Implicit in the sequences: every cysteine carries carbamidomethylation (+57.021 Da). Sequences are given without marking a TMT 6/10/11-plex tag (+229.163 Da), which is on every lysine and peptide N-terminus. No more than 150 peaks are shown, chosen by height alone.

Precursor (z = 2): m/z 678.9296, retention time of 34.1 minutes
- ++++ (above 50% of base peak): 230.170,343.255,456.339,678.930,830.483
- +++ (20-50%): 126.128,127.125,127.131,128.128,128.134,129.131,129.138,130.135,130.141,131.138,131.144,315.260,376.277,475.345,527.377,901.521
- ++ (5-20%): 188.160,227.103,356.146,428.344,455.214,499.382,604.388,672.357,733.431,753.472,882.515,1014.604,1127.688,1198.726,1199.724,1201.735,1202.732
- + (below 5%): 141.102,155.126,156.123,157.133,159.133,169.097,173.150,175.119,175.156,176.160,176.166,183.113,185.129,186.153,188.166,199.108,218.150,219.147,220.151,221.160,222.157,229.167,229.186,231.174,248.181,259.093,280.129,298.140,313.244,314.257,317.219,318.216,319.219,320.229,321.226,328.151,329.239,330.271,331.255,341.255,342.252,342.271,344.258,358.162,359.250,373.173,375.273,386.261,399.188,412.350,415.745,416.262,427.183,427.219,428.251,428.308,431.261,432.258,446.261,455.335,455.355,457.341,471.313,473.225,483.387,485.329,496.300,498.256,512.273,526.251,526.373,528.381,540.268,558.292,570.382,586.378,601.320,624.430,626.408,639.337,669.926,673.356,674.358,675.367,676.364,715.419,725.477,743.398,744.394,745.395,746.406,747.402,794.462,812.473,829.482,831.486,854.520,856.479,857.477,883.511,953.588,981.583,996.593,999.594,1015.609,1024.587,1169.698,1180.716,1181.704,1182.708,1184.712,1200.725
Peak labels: y1 +K = 376.277, y2 +V = 475.345, y3 +E = 604.388, y4 +E = 733.431, y5 +P = 830.483, y5(2+) = 415.745, y6 +A = 901.521, y7 +L = 1014.604, b1 +L = 343.255, b2 +L = 456.339, b3 +A = 527.377, b4 +P = 624.430, b5 +E = 753.472, b6 +E = 882.515, b7 +V = 981.583, y1-NH3 = 359.250, y3-H2O = 586.378, y4-H2O = 715.419, y5-H2O = 812.473, y7-H2O = 996.593, a1 = 315.260, a2 = 428.344, a3 = 499.382, a5 = 725.477, a6 = 854.520, a7 = 953.588, precursor-H2O(2+) = 669.926, precursor(2+) = 678.930, internal-AP-CO = 141.102, internal-LA-CO = 157.133, internal-AP = 169.097, internal-LA = 185.129, internal-PE-CO = 199.108, internal-PE = 227.103, internal-EE = 259.093, internal-APE-H2O = 280.129, internal-APE = 298.140, internal-PEE = 356.146, internal-EEV = 358.162, internal-APEE = 427.183, internal-PEEV = 455.214, intact tag = 230.170, reporter ion = 126.128, reporter ion = 127.125, reporter ion = 127.131, reporter ion = 128.128, reporter ion = 128.134, reporter ion = 129.131, reporter ion = 129.138, reporter ion = 130.135, reporter ion = 130.141, reporter ion = 131.138, reporter ion = 131.144, intact tag iso1 = 231.174, b1 iso1 = 344.258, b2 iso1 = 457.341, b3 iso1 = 528.381, y5 iso1 = 831.486, b6 iso1 = 883.511, y7 iso1 = 1015.609
Call: LLAPEEVK [0.99]
Formula: C57[13C]8H111N11[15N]2O17; Calculated monoisotopic mass: 1355.8430 Da; Error: +1.2 ppm; Matched intensity: 87%; From protein: Potassium channel tetramerization domain containing 16 (Kctd16, A0ABK0M5I7); Location: 121-128; Species: Rattus norvegicus; Stretches of unproven order: none

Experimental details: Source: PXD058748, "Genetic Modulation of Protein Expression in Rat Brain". The sample is from Rattus norvegicus. Sample details: material: whole brain. Protein cleavage by trypsin. Instrument used: Orbitrap Fusion. Fragmentation used: HCD.